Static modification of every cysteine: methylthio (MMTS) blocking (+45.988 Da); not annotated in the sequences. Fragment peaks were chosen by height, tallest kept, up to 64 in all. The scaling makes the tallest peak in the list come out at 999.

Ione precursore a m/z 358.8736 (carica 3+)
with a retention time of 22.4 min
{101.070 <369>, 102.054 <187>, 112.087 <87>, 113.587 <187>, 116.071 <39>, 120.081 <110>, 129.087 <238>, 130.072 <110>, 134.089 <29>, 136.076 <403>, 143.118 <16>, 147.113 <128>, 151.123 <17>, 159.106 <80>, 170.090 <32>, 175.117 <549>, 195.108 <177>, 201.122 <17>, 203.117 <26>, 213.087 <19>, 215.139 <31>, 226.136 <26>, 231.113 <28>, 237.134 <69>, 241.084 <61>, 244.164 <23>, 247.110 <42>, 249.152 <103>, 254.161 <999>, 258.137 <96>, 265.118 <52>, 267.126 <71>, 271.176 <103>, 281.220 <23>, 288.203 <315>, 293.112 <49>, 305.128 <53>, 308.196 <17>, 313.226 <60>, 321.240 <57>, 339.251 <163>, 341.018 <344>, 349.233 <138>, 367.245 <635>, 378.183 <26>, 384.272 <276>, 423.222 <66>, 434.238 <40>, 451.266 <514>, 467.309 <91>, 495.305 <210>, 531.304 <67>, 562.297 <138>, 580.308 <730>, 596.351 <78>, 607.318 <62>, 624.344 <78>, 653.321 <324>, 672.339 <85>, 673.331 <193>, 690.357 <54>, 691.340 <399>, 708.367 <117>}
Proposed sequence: RPLQEYIR
Chance of being right: 99%
Modified residues: none
Formula: C48H79N15O13
Theoretical neutral mass: 1073.5982 Da
Mass error: +0.7 ppm
Share of listed intensity explained: 67%
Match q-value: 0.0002
Measured neutral mass: 1073.599 Da
Order taken from the database: R1-P2
Fragment annotation: 101.07 [imm. Q], 102.05 [imm. E], 112.09 [imm. R-NH3], 136.08 [imm. Y], 175.12 [y1+], 226.14 [y3++], 237.13 [b2-NH3+], 254.16 [b2+], 265.12 [internal EY-CO], 271.18 [y2-NH3+], 288.20 [y2+], 293.11 [internal EY], 339.25 [a3+], 349.23 [b3-H2O+], 367.25 [b3+], 434.24 [y3-NH3+], 451.27 [y3+], 467.31 [a4+], 495.31 [b4+], 562.30 [y4-H2O+], 580.31 [y4+], 596.35 [a5+], 607.32 [b5-NH3+], 624.34 [b5+], 690.36 [y5-H2O+], 691.34 [y5-NH3+], 708.37 [y5+]

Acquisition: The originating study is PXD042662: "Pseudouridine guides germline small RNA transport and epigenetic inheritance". Biological source: Arabidopsis thaliana. Sample details: extract: anti-GFP immunoprecipitation. The digestion used trypsin. Mass spectrometer: Orbitrap Exploris 480.